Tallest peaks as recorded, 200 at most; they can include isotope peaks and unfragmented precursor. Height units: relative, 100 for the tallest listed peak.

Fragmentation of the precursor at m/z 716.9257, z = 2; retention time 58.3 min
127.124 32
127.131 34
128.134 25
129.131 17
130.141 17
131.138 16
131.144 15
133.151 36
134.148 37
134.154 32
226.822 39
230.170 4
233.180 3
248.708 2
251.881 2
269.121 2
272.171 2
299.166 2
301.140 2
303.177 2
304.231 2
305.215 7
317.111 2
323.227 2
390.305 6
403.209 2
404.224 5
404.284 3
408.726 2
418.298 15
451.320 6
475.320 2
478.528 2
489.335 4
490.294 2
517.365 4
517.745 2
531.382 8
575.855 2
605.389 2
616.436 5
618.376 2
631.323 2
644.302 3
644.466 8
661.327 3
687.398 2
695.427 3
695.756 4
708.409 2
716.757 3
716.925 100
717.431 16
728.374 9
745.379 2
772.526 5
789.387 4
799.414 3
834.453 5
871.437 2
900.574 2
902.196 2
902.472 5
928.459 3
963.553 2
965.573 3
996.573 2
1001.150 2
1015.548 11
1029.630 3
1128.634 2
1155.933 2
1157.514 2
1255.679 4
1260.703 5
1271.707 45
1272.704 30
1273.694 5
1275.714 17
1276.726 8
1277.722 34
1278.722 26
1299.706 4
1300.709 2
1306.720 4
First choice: (tmtpro)-ILLQQETQR
How sure: 0.99
Competing matches: nothing close
Modified residues: a TMTpro tag on the N-terminus; Molecular formula: C56[13C]7H110N16[15N]2O19; Theoretical neutral mass: 1431.8370 Da; Error: -0.1 ppm; Share of listed intensity explained: 58%; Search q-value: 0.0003; Measured neutral mass: 1431.837 Da
Labelled peaks:
127.12 reporter ion
127.13 reporter ion
128.13 reporter ion
129.13 reporter ion
130.14 reporter ion
131.14 reporter ion
131.14 reporter ion
133.15 reporter ion
134.15 reporter ion
134.15 reporter ion
303.18 y2
305.22 cleaved tag
390.31 a1
404.22 y3
418.30 b1
531.38 b2
644.30 y5-17
644.47 b3
661.33 y5
708.41 prec-17(2+)
716.93 prec(2+)
717.43 prec(2+) 13C
772.53 b4
789.39 y6
900.57 b5
902.47 y7
1015.55 y8
1029.63 b6

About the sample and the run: The digesting enzyme was trypsin. Acquired on Orbitrap Fusion Lumos.